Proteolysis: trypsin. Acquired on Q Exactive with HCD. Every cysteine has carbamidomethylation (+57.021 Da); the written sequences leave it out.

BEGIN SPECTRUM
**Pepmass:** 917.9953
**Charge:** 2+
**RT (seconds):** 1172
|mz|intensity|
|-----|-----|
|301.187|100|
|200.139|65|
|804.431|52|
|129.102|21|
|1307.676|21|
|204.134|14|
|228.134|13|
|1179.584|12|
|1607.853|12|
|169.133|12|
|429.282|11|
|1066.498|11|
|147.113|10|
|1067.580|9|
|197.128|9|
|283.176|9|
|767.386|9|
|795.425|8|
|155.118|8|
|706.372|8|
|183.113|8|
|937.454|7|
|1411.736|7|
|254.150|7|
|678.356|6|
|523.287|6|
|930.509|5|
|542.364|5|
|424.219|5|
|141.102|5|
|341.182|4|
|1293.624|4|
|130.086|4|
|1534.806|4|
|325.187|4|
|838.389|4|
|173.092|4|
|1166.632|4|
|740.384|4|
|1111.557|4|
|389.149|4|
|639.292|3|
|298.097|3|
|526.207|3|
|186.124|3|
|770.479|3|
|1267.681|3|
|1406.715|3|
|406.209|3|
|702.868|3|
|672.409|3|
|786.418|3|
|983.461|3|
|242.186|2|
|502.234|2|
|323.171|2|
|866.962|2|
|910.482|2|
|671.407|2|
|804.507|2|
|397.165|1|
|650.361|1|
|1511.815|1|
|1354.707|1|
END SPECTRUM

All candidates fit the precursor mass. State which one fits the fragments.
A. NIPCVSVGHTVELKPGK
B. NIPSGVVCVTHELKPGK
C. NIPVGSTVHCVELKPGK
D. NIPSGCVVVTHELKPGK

C. Looking at matched b and y ions, we get 14 for A, 14 for B, 20 for C and 13 for D.

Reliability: 99%
Matched peaks:
129.102 → y1-H2O
130.086 → y1-NH3
147.113 → y1
169.133 → int. PV-CO
186.124 → y2-H2O
197.128 → int. PV
200.139 → a2
204.134 → y2
228.134 → b2
242.186 → int. LK
254.150 → int. PVG
283.176 → y3-H2O
298.097 → int. HC
301.187 → y3
325.187 → b3
341.182 → int. PVGS
389.149 → int. CVE
397.165 → int. VHC
429.282 → y4
502.234 → int. CVEL
526.207 → int. HCVE
542.364 → y5
671.407 → y6
706.372 → y13^2
770.479 → y7
795.425 → y15-H2O^2
804.431 → y15^2
930.509 → y8
1166.632 → y10
1267.681 → y11
1293.624 → b12
1354.707 → y12
1406.715 → b13
1411.736 → y13
1534.806 → b14
1607.853 → y15